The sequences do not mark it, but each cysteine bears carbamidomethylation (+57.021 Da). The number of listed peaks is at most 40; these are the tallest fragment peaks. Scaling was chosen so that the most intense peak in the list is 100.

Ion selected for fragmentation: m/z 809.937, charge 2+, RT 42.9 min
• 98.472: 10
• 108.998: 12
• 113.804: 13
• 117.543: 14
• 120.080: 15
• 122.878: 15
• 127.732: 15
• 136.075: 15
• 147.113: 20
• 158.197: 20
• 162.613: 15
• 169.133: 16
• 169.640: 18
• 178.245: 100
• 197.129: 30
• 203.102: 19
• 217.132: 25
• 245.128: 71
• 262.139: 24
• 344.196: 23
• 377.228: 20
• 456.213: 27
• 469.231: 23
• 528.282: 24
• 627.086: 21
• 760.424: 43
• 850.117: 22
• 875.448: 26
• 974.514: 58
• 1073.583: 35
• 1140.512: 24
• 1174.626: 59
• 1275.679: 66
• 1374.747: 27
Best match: FPVTTVVDAQTVVDK - 99%
Mods: none
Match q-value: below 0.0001
Peak labels: 245.128 (b2) | 1275.679 (y12) | 1174.626 (y11) | 974.514 (y9) | 760.424 (y7) | 1073.583 (y10) | 197.129 (int. PV) | 1374.747 (y13) | 875.448 (y8) | 217.132 (a2) | 262.139 (y2) | 528.282 (b5-H2O) | 344.196 (b3) | 147.113 (y1) | 203.102 (int. TT) | 169.133 (int. PV-CO) | 120.080 (immonium F)

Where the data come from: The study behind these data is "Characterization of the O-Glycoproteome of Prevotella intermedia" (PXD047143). Organism(s): Prevotella intermedia ATCC 25611 = DSM 20706. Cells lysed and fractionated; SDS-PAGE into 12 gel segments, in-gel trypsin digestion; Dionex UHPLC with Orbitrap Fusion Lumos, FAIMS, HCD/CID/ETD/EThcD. Recorded for this sample: strain: ATCC 25611. Proteins were digested with trypsin. Which instrument? Orbitrap Fusion Lumos.